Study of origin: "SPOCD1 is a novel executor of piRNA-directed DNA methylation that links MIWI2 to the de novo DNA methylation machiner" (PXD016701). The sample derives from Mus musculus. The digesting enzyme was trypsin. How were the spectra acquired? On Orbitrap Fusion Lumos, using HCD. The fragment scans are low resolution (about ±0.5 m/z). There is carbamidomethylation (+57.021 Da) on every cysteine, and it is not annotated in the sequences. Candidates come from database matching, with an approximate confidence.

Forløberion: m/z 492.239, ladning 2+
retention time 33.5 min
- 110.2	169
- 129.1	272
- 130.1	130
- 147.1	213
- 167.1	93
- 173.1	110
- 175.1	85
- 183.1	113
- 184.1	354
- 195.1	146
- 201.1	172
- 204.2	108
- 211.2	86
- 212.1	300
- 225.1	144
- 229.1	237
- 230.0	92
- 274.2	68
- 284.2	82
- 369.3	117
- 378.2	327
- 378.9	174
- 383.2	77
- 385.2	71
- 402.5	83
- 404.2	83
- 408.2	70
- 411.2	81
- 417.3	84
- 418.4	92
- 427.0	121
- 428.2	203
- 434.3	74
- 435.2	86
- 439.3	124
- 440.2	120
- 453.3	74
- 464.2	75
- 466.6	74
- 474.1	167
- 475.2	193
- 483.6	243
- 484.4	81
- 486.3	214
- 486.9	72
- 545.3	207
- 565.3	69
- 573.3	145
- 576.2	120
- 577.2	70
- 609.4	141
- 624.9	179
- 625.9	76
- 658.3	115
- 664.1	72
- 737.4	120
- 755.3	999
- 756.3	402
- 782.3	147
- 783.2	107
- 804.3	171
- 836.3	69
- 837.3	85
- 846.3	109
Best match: NNPLCTHK
Probability: 99%
Other contenders: nothing close
Modified residues: only the fixed ones; Calculated mass: 982.4654 Da; Protein match: tRNA wybutosine-synthesizing protein 3 homolog (Tyw3, Q8BSA9); Measured neutral mass: 982.463 Da; Residues the ladder does not order: none
Fragment matches:
mz,ion
110.2,immonium H
129.1,y1-H2O
147.1,y1
201.1,a2
211.2,b2-H2O
212.1,b2-NH3
229.1,b2
284.2,y2
378.2,y6++
385.2,y3
435.2,y7++
439.3,b4
545.3,y4
658.3,y5
737.4,y6-H2O
755.3,y6
756.3,y6 13C
837.3,b7